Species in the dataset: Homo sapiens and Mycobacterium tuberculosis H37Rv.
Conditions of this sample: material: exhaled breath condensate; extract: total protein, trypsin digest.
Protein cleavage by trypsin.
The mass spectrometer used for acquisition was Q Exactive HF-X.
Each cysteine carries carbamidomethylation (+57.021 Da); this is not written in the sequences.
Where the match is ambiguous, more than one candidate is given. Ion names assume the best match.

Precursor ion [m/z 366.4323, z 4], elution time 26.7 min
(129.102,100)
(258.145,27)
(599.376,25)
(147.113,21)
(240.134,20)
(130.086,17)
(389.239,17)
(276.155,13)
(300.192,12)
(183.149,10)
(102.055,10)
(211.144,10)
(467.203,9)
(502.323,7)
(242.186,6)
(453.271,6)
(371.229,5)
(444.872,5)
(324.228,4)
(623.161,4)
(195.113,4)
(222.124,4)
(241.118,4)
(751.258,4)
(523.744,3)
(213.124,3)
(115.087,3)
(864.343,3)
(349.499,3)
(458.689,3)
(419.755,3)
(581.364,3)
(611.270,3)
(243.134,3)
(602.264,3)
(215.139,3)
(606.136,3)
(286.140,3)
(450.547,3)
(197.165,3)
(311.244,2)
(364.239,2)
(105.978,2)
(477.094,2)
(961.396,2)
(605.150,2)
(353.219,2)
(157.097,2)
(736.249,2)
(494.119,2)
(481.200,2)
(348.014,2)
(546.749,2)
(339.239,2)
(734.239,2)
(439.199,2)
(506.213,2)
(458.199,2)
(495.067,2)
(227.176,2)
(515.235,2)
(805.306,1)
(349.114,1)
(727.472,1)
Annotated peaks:
102.055 → a1
129.102 → y1-H2O
130.086 → y1-NH3
147.113 → y1
215.139 → a2
242.186 → y2-H2O
243.134 → b2
353.219 → b3-H2O
371.229 → b3
389.239 → y3
546.749 → y9^2
602.264 → b10^2
Peptide candidates:
* ELKCGDLEEELK, probability 60%
Precursor neutral mass: 1461.700 Da